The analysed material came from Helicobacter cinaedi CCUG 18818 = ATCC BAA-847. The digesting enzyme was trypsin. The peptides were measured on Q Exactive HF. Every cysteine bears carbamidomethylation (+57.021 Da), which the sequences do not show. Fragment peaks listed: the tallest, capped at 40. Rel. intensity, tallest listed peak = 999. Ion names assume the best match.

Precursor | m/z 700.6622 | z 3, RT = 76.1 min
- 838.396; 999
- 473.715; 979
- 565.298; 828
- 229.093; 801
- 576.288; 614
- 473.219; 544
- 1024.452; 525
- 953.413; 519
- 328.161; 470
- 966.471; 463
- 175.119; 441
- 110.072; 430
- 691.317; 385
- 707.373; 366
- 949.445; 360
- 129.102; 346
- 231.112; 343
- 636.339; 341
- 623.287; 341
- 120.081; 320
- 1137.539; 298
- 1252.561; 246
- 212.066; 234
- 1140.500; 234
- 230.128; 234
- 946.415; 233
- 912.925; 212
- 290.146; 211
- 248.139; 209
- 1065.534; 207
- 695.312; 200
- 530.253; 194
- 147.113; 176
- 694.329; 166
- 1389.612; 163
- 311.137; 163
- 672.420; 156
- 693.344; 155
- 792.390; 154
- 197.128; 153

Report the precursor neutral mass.
Applying (m/z − 1.00728) × 3 yields 2098.965 Da.

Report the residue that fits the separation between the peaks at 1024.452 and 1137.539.
Difference 113.087, in line with leucine or isoleucine (L/I) (residue mass 113.084).

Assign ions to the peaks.
imm. H = 110.07 | imm. F = 120.08 | y1 = 175.12 | a2 = 248.14 | b9-18(2+) = 473.22 | b9-17(2+) = 473.72 | b10-17(2+) = 530.25 | y4 = 576.29 | b6-17 = 623.29 | y5 = 691.32 | b7-18 = 693.34 | b7-17 = 694.33 | y11(2+) = 695.31 | y6 = 838.40 | y16(2+) = 912.93 | b9-17 = 946.42 | y7 = 953.41 | y8 = 1024.45 | y9 = 1137.54 | y10 = 1252.56 | y11 = 1389.61

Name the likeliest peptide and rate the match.
QFGLGHAHDLADFDTYHR (prob. 99%)

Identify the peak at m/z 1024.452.
That peak, m/z 1024.452, is y8: the last 8 residues (ADFDTYHR), charge 1+.

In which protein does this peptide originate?
Nitrate reductase (napA, A0AAI8QH72), residues 722 to 739.

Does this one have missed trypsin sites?
Missed cleavages: none.

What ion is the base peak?
The annotation at m/z 838.396 is y6, which stands for the last 6 residues (FDTYHR), charge 1+.